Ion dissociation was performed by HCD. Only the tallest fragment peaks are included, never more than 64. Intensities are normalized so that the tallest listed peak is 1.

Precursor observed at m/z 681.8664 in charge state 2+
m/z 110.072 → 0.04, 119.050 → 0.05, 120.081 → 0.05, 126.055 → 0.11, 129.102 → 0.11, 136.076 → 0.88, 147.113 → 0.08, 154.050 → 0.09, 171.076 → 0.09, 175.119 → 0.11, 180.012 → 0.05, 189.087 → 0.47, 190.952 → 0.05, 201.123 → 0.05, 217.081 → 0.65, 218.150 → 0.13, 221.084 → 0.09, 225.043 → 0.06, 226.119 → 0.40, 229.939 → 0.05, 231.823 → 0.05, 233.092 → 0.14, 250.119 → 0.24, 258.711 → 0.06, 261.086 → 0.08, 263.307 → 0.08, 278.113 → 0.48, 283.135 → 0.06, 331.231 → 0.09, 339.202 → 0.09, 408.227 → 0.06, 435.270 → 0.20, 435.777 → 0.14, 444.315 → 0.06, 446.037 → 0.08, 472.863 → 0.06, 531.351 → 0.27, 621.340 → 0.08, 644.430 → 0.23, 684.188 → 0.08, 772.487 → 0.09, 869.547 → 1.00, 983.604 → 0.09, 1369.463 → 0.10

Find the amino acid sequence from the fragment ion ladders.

The precursor sits at m/z 681.8664 with charge 2+, so the neutral mass is 1361.718 Da.

The y-ion series, read from the C-terminus, with a start of 19.018 (water plus a proton):
y1 147.113: +128.095 = K
y2 218.150: +71.037 = A
y3 331.231: +113.081 = L/I
y4 444.315: +113.084 = L/I
y5 531.351: +87.036 = S
y6 644.430: +113.079 = L/I
y7 772.487: +128.057 = Q
y8 869.547: +97.060 = P
y9 983.604: +114.057 = N
MH+ minus the last y ion: 379.12 = residues left unassigned

So far the sequence reads [379.12 Da]NPQLSLLAK, with masses in place of the unread parts. L = Leu or Ile.

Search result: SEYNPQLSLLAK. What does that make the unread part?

SEY weighs 379.138, for the gap of 379.12.
Peptide mass: 1361.719 Da (calculated).

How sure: firm, 99%
Ions assigned:
129.102: y1-H2O
136.076: imm(Y)
147.113: y1
189.087: a2
201.123: y2-NH3
217.081: b2
218.150: y2
226.119: PQ internal
250.119: YN-CO internal
278.113: YN internal
331.231: y3
339.202: PQL internal
435.270: y8++
444.315: y4
531.351: y5
644.430: y6
772.487: y7
869.547: y8
983.604: y9